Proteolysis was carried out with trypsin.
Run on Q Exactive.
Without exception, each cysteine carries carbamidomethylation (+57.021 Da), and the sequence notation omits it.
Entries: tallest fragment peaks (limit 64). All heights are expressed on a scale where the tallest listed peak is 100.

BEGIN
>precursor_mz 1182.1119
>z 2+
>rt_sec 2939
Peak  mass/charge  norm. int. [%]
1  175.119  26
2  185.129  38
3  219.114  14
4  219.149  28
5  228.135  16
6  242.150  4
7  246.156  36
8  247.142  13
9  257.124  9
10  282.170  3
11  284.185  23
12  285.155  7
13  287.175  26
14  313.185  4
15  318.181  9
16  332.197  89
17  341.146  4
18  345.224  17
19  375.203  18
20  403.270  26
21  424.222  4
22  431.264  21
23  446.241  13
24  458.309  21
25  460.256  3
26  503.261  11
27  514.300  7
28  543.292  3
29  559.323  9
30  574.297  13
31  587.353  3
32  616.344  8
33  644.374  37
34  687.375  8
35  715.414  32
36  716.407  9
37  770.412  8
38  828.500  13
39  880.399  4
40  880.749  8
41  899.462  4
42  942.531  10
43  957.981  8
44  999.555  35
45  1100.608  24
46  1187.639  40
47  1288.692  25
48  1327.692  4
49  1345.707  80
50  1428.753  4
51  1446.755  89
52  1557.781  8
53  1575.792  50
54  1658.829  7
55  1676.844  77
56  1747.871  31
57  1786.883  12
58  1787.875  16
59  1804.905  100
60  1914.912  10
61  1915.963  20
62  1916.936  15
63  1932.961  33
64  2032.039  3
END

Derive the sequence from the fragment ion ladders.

The precursor, m/z 1182.1119 with charge state 2+, has neutral mass 2362.209 Da.

y series, read from the C-terminus, starting from water plus a proton (19.018):
y1 175.119: +156.101 = R
y2 246.156: +71.037 = A
y3 345.224: +99.068 = V
y4 458.309: +113.085 = L/I
y5 587.353: +129.044 = E
y6 644.374: +57.021 = G
y7 715.414: +71.040 = A
y8 828.500: +113.086 = L/I
y9 942.531: +114.031 = N
y10 999.555: +57.024 = G
y11 1100.608: +101.053 = T
y12 1187.639: +87.031 = S
y13 1288.692: +101.053 = T
y14 1345.707: +57.015 = G
y15 1446.755: +101.048 = T
y16 1575.792: +129.037 = E
y17 1676.844: +101.052 = T
y18 1747.871: +71.027 = A
y19 1804.905: +57.034 = G
y20 1932.961: +128.056 = Q
y21 2032.039: +99.078 = V
Gap from the last y ion to MH+: 331.18 = residues left unassigned

Here is the b series, read from the N-terminus and starting from a proton (1.007):
b2 185.129: +184.122 = a gap that could be A + L/I
b3 332.197: +147.068 = F
b4 431.264: +99.067 = V
b5 559.323: +128.059 = Q
b6 616.344: +57.021 = G
b7 687.375: +71.031 = A

Together the steps give [184.122 Da]FVQGATETGTSTGNLAGELVAR, with each open stretch written as its mass. Mass does not tell L from I, so L stands for either.

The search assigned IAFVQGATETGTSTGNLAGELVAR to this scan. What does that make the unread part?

184.122 Da is IA, whose residues add up to 184.121.
The peptide's calculated mass is 2362.213 Da.

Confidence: secure
Annotation:
m/z 175.119: y1
m/z 246.156: y2
m/z 345.224: y3
m/z 458.309: y4
m/z 587.353: y5
m/z 644.374: y6
m/z 715.414: y7
m/z 828.500: y8
m/z 942.531: y9
m/z 999.555: y10
m/z 1100.608: y11
m/z 1187.639: y12
m/z 1288.692: y13
m/z 1345.707: y14
m/z 1446.755: y15
m/z 1575.792: y16
m/z 1676.844: y17
m/z 1747.871: y18
m/z 1804.905: y19
m/z 1932.961: y20
m/z 2032.039: y21
m/z 185.129: b2
m/z 332.197: b3
m/z 431.264: b4
m/z 559.323: b5
m/z 616.344: b6
m/z 687.375: b7
m/z 1327.692: y14-H2O
m/z 1428.753: y15-H2O
m/z 1557.781: y16-H2O
m/z 1658.829: y17-H2O
m/z 1786.883: y19-H2O
m/z 1787.875: y19-NH3
m/z 957.981: y20-H2O++
m/z 770.412: b8-H2O
m/z 899.462: b9-H2O
m/z 403.270: a4
m/z 219.114: AF internal
m/z 219.149: FV-CO internal
m/z 228.135: VQ internal
m/z 242.150: LAG internal
m/z 247.142: FV internal
m/z 257.124: QGA internal
m/z 285.155: VQG internal
m/z 318.181: AFV internal
m/z 375.203: FVQ internal
m/z 446.241: AFVQ internal